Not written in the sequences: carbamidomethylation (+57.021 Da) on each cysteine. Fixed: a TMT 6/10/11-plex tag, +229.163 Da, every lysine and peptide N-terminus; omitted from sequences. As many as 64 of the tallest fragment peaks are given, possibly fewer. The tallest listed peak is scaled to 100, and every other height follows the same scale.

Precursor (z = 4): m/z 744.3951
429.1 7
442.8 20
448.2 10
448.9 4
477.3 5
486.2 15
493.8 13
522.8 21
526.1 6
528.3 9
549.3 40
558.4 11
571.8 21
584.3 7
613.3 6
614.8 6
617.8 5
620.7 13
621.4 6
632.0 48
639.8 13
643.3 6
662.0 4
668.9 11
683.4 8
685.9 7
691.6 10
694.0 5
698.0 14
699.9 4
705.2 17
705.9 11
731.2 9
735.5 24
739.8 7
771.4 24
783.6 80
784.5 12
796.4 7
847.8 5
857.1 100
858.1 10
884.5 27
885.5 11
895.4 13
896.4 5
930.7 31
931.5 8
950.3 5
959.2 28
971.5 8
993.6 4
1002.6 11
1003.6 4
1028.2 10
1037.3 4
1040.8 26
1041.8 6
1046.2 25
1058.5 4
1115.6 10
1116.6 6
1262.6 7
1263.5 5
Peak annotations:
m/z 683.4: y3
m/z 895.4: y5
m/z 448.2: y5^2+
m/z 691.6: y7^2+
m/z 783.6: y9^2+
m/z 857.1: y10^2+
m/z 571.8: y10^3+
m/z 930.7: y11^2+
m/z 620.7: y11^3+
m/z 959.2: y12^2+
m/z 639.8: y12^3+
m/z 1002.6: y13^2+
m/z 668.9: y13^3+
m/z 1046.2: y14^2+
m/z 698.0: y14^3+
m/z 735.5: y15^3+
m/z 429.1: b2
m/z 528.3: b3
m/z 643.3: b4
m/z 771.4: b5
m/z 884.5: b6
m/z 971.5: b7
m/z 1058.5: b8
m/z 1115.6: b9
m/z 1262.6: b10
m/z 632.0: b10^2+
m/z 705.2: b11^2+
m/z 1040.8: b15^2+
m/z 885.5: b6 13C
m/z 896.4: y5 13C
m/z 1116.6: b9 13C
m/z 1263.5: b10 13C
ID: QAVDQISSGFFSPKEPDCFK
Confidence: high, 99%
PTMs: only the fixed ones
Chemical formula: C126[13C]12H211N28[15N]3O39S
Theoretical neutral mass: 2973.5515 Da
Mass error: -0.1 ppm
Neutral mass: 2973.551 Da
Order taken from the database: Q1-A2, S12-P13, K14-E15, P16-D17, C18-K20

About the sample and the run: Sample: Homo sapiens. Sample details: fraction: 17. The proteins underwent trypsin digestion. For these measurements the instrument was Orbitrap Fusion Lumos and fragmentation was done by CID. Fragment m/z values are accurate only to about 0.5.